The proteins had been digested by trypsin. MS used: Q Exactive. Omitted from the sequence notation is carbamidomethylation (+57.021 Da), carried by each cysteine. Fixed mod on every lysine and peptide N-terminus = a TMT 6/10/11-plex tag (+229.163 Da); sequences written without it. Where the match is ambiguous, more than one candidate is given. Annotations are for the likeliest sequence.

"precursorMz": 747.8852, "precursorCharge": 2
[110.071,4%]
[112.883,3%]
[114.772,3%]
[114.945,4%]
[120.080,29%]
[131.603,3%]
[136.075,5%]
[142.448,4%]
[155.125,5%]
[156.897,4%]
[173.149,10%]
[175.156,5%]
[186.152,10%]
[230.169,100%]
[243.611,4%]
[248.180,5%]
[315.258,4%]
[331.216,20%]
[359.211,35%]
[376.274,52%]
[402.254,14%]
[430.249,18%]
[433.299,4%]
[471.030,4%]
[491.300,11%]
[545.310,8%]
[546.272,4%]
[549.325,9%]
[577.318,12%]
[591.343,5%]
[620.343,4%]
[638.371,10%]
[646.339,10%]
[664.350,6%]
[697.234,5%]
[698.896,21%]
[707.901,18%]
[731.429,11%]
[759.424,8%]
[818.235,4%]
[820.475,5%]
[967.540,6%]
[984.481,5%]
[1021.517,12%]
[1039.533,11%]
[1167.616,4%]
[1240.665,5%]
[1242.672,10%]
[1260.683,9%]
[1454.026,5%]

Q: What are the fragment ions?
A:
  376.274 y1+
  491.300 y2+
  638.371 y3+
  359.211 b1+
  430.249 b2+
  577.318 b3+
  820.475 y5-H3PO4+
  967.540 y6-H3PO4+
  646.339 b4-H3PO4+
  759.424 b5-H3PO4+
  1021.517 b7-H3PO4+
  331.216 a1+
  402.254 a2+
  549.325 a3+
  698.896 prec-H3PO4++
  120.080 imm F
  230.169 whole tag

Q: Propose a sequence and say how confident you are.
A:
1. EAFS[Phospho]LFDK | 0.99

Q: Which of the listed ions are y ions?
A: y1, y2 and y3.

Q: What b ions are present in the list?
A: b1, b2 and b3.